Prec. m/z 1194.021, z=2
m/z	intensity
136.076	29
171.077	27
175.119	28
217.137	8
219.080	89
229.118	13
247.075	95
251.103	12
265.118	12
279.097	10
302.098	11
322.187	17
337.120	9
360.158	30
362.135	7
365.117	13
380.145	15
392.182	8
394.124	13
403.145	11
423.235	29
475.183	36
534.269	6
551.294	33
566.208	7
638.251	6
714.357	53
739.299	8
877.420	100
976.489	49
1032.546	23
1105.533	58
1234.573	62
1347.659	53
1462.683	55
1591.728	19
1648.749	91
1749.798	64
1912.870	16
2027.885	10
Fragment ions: 175.119 y1 | 322.187 y2 | 423.235 y3 | 551.294 y4 | 714.357 y5 | 877.420 y6 | 976.489 y7 | 1105.533 y8 | 1234.573 y9 | 1347.659 y10 | 1462.683 y11 | 1591.728 y12 | 1648.749 y13 | 1749.798 y14 | 1912.870 y15 | 2027.885 y16 | 247.075 b2 | 360.158 b3 | 475.183 b4 | 638.251 b5 | 739.299 b6 | 534.269 y4-NH3 | 219.080 a2 | 229.118 internal LD | 251.103 internal DY-CO | 265.118 internal YT | 279.097 internal DY | 302.098 internal GED | 362.135 internal DYT-H2O | 380.145 internal DYT | 392.182 internal LDY | 403.145 internal TGED | 136.076 imm Y
Shortlist:
  DMLDYTGEDLEEVYYQTFR - 0.99
Molecular formula: C106H151N23O38S
Matched intensity: 92%
Bond coverage: 17 of 18
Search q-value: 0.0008
Protein match: Ubiquitin-protein ligase E3A (LOC118263371, A0A2H1VIH1)
Position in protein: 699-717
Species: Spodoptera frugiperda
Residues whose order the peaks leave open: D1-M2

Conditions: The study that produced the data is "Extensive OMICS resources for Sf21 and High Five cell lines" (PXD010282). Species in the dataset: Spodoptera frugiperda and Trichoplusia ni. Sample conditions: strain: Sf21; material: cells; extract: tryptic peptides, high pH reversed-phase prefractionated; method: MaxQuant Andromeda peak list, HCD FTMS. Digested with trypsin. Fragments with a clear isotope pattern were recalculated as singly charged ions.